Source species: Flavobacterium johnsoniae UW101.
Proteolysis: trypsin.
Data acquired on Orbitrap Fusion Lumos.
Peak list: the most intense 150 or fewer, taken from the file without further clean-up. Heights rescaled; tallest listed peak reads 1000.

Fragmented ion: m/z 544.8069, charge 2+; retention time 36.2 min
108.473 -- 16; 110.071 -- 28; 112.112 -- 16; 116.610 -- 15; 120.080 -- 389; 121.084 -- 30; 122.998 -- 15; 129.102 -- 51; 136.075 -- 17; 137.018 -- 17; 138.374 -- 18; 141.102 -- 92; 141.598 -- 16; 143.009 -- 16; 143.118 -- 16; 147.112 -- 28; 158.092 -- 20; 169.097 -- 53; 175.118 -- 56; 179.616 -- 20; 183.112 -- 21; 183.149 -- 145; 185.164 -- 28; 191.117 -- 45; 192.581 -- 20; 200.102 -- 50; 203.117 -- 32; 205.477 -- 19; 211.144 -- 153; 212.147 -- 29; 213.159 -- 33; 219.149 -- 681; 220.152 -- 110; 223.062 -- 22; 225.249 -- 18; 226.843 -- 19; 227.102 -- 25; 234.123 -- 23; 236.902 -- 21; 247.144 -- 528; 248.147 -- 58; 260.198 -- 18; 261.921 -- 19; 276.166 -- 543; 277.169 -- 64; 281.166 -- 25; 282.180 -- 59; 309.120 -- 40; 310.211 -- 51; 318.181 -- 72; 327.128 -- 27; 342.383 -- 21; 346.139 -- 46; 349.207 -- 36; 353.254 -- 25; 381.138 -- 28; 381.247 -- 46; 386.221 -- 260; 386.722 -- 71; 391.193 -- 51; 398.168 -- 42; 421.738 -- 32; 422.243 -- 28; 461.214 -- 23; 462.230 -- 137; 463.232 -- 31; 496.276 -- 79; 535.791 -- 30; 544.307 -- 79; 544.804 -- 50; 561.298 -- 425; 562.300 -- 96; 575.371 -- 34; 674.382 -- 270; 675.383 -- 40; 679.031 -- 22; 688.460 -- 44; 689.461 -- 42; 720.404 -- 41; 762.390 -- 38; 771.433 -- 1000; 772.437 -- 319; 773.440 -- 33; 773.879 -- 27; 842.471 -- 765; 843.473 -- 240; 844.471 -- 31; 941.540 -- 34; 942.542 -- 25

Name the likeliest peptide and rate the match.
1. FVAPLVADTR, probability 99%

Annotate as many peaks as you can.
y1 = 175.12, y2 = 276.17, y3 = 391.19, y4 = 462.23, y5 = 561.30, y6 = 674.38, y7 = 771.43, y7²⁺ = 386.22, y8 = 842.47, y8²⁺ = 421.74, y9 = 941.54, b2 = 247.14, b3 = 318.18, y1-NH3 = 158.09, a2 = 219.15, p²⁺ = 544.80, int(AP-CO) = 141.10, int(AP) = 169.10, int(PL-CO) = 183.15, int(LV-CO) = 185.16, int(PL) = 211.14, int(LV) = 213.16, int(APL) = 282.18, int(PLV) = 310.21, int(VAPL) = 381.25, int(PLVAD) = 496.28, immonium F = 120.08, immonium F isotope = 121.08, int(PL) isotope = 212.15, a2 isotope = 220.15, b2 isotope = 248.15, y2 isotope = 277.17, y7²⁺ isotope = 386.72, y8²⁺ isotope = 422.24, y4 isotope = 463.23, y5 isotope = 562.30, y6 isotope = 675.38, y7 isotope = 772.44, y7 2nd isotope = 773.44, y8 isotope = 843.47, y8 2nd isotope = 844.47, y9 isotope = 942.54